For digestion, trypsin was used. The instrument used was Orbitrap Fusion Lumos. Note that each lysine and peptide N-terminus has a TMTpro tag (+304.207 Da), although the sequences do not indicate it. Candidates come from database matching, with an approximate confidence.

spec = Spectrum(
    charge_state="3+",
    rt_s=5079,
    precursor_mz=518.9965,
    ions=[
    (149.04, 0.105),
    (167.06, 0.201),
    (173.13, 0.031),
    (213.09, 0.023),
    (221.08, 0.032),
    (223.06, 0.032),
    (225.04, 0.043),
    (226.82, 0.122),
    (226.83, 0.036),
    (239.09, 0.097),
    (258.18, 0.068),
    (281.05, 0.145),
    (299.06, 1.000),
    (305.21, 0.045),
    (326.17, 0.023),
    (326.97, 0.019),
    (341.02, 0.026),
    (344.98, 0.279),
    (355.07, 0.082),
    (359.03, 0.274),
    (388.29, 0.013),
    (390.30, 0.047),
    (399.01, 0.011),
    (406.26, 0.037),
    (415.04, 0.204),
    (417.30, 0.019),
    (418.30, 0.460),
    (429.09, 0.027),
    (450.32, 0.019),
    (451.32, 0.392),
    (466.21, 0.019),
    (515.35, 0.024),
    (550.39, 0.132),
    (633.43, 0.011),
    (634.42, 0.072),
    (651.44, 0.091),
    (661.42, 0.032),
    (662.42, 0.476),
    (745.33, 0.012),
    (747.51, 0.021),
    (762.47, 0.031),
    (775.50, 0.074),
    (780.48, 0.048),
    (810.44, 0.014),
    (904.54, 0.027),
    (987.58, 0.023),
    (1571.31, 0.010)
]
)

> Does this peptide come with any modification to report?
No, none.

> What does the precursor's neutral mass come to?
1553.968 Da; that is (m/z − 1.00728) times 3.

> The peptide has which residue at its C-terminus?
The residue is lysine (K).

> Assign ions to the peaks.
whole tag 305.21, a1 390.30, b1 418.30, y1 451.32, b2 515.35, y2 550.39, y3-H2O 633.43, a3 634.42, y3 651.44, b3 662.42, a4 747.51, y4-H2O 762.47, b4 775.50, y4 780.48, b5 904.54, b6-H2O 987.58

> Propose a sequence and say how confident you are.
IPFIETVK (firm)